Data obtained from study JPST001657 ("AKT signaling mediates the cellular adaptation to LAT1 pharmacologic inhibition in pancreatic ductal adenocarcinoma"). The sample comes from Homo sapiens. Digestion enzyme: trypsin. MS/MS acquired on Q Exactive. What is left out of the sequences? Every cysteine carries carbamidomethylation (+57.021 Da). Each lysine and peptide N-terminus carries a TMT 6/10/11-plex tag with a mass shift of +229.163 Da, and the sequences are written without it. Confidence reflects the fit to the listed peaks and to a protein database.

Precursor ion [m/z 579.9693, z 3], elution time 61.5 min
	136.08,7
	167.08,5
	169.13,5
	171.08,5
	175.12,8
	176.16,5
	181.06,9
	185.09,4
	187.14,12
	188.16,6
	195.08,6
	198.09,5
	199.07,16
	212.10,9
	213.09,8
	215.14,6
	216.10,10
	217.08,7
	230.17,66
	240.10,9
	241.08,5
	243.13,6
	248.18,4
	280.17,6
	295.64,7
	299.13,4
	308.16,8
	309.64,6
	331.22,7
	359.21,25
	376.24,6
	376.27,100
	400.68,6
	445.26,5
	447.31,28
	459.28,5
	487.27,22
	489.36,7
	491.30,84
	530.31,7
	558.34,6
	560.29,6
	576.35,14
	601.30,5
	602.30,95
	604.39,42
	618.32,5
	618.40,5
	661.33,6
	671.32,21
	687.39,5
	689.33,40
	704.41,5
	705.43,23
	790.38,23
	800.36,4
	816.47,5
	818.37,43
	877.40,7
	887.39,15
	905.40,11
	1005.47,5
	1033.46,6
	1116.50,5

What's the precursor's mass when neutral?
It comes to 1736.886 Da, via (m/z − 1.00728) × 3.

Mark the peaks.
y(1)	376.27
y(2)	491.30
y(3)	604.39
y(4)	705.43
b(1)	359.21
b(2)	487.27
b(3)	602.30
b(4)	689.33
b(5)	818.37
b(6)	905.40
b(7)	1033.46
y(5)-NH3	816.47
y(8)-NH3++	560.29
b(4)-H2O	671.32
b(5)-H2O	800.36
b(6)-H2O	887.39
b(8)-H2O	1116.50
a(1)	331.22
a(2)	459.28
a(4)	661.33
a(5)	790.38
a(6)	877.40
a(7)	1005.47
internal TL-CO	187.14
internal SQ-H2O	198.09
internal SE-H2O	199.07
internal TL	215.14
internal SQ	216.10
internal SE	217.08
tag ion	230.17

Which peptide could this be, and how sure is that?
#1 EQDSESQTLDK (99%)

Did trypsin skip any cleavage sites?
No missed sites.

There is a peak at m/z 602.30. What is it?
The ion b(3) accounts for m/z 602.30: the first 3 residues (EQD), charge 1+.

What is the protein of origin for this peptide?
Caspase-8 (CASP8, Q14790), residues 214 to 224.